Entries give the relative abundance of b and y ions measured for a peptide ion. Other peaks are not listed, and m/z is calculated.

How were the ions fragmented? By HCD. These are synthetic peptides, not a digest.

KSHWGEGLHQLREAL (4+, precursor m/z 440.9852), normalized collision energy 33
[132.102, 820] = y1
[177.100, 120] = b3^2+
[203.139, 140] = y2
[216.134, 70] = b2
[270.140, 40] = b4^2+
[298.651, 40] = b5^2+
[344.839, 320] = b9^3+
[353.193, 490] = b3
[363.172, 40] = b6^2+
[365.216, 40] = y6^2+
[387.525, 30] = b10^3+
[391.683, 120] = b7^2+
[433.746, 980] = y7^2+
[448.225, 120] = b8^2+
[477.253, 30] = b12^3+
[488.283, 520] = y4
[490.288, 80] = y8^2+
[515.936, 160] = y13^3+
[516.754, 100] = b9^2+
[518.799, 320] = y9^2+
[520.267, 50] = b13^3+
[539.273, 240] = b4
[543.946, 20] = b14^3+
[544.946, 490] = y14^3+
[583.320, 150] = y10^2+
[601.367, 840] = y5
[611.831, 880] = y11^2+
[704.870, 410] = y12^2+
[729.425, 1000] = y6
[782.358, 60] = b7
[866.484, 260] = y7
[895.442, 50] = b8
[979.568, 10] = y8
[1036.590, 50] = y9

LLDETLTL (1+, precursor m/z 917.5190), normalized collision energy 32
[227.175, 583] = b2
[233.150, 363] = y2
[342.202, 1000] = b3
[471.245, 308] = b4
[572.293, 945] = b5
[685.377, 154] = b6
[786.424, 209] = b7

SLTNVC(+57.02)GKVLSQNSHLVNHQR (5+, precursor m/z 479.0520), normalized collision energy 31
[175.119, 270] = y1
[201.123, 541] = b2
[220.622, 54] = y3^2+
[301.835, 54] = y7^3+
[302.171, 54] = b3
[303.178, 216] = y2
[383.720, 54] = y6^2+
[440.236, 135] = y3
[440.557, 54] = y11^3+
[452.249, 216] = y7^2+
[478.252, 54] = y12^3+
[495.765, 189] = y8^2+
[552.786, 216] = y9^2+
[553.973, 54] = y14^3+
[554.279, 351] = y4
[572.980, 108] = y15^3+
[580.302, 81] = b16^3+
[613.324, 54] = b17^3+
[616.816, 108] = y10^2+
[626.323, 1000] = y16^3+
[644.340, 54] = b12^2+
[651.339, 108] = b18^3+
[653.348, 541] = y5
[659.346, 351] = y17^3+
[660.332, 946] = y11^2+
[697.361, 270] = y18^3+
[716.874, 757] = y12^2+
[731.043, 54] = y19^3+
[766.408, 676] = y13^2+
[830.456, 54] = y14^2+
[858.966, 216] = y15^2+
[903.491, 135] = y7
[938.982, 108] = y16^2+
[990.523, 54] = y8
[1104.566, 54] = y9

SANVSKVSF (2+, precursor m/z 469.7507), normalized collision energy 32
[159.076, 770] = b2
[166.086, 660] = y1
[253.118, 410] = y2
[273.119, 410] = b3
[333.695, 20] = y6^2+
[352.187, 70] = y3
[372.188, 140] = b4
[459.220, 80] = b5
[480.282, 250] = y4
[567.314, 1000] = y5
[587.315, 20] = b6
[666.382, 240] = y6
[686.383, 140] = b7
[773.415, 50] = b8
[780.425, 290] = y7

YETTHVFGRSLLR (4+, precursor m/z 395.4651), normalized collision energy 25
[175.119, 390] = y1
[293.113, 122] = b2
[316.531, 24] = y8^3+
[316.637, 98] = b5^2+
[322.714, 366] = y5^2+
[351.224, 244] = y6^2+
[362.217, 561] = y9^3+
[394.161, 171] = b3
[395.900, 317] = y10^3+
[401.287, 98] = y3
[424.759, 634] = y7^2+
[429.582, 1000] = y11^3+
[439.706, 24] = b7^2+
[472.597, 780] = y12^3+
[474.293, 854] = y8^2+
[488.319, 415] = y4
[495.209, 415] = b4
[542.822, 537] = y9^2+
[589.783, 122] = b10^2+
[593.346, 268] = y10^2+
[632.267, 244] = b5
[643.870, 24] = y11^2+
[644.420, 342] = y5
[701.442, 122] = y6

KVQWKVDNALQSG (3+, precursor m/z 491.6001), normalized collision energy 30
[163.071, 1000] = y2
[228.171, 100] = b2
[291.130, 60] = y3
[356.229, 270] = b3
[442.753, 40] = b7^2+
[499.775, 110] = b8^2+
[535.293, 430] = b9^2+
[542.309, 250] = b4
[591.835, 300] = b10^2+
[655.864, 170] = b11^2+
[670.404, 100] = b5
[884.499, 50] = b7
[1069.579, 40] = b9
[1182.663, 40] = b10